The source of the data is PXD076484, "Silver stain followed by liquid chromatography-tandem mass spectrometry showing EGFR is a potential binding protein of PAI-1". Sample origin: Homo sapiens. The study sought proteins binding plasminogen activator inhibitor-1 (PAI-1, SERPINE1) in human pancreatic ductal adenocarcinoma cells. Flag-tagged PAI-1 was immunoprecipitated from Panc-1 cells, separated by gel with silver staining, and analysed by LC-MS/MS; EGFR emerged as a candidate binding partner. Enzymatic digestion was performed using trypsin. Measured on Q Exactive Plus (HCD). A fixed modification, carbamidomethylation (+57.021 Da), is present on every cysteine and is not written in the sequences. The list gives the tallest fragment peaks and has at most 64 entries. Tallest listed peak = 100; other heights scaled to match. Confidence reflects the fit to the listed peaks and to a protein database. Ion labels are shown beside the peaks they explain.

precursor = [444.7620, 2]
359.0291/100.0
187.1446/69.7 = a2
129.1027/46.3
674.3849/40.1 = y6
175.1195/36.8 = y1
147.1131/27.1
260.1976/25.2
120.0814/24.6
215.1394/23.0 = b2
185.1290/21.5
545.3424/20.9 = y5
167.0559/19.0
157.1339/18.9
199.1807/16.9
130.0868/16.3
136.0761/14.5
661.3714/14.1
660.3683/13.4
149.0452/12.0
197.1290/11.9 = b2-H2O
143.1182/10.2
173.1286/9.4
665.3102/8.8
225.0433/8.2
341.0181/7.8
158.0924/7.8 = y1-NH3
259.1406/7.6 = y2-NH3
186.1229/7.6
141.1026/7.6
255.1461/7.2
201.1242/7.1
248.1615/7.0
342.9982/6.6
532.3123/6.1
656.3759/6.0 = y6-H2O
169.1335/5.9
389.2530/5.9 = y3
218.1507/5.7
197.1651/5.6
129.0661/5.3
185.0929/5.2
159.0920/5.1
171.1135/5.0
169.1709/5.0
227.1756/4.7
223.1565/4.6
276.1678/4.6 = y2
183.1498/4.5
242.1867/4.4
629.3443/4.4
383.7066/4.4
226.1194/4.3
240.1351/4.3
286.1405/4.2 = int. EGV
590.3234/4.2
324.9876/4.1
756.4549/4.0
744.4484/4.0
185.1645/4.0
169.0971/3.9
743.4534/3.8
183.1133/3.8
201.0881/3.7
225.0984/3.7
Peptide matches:
  TLEGVITR (99%)
Mods: none; Formula: C38H69N11O13; Explained intensity: 29%; Bond coverage: 5 of 7; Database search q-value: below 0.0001; Protein: DNA repair protein RAD50 (RAD50, Q92878); Residues: 113-120; Neutral mass: 887.509 Da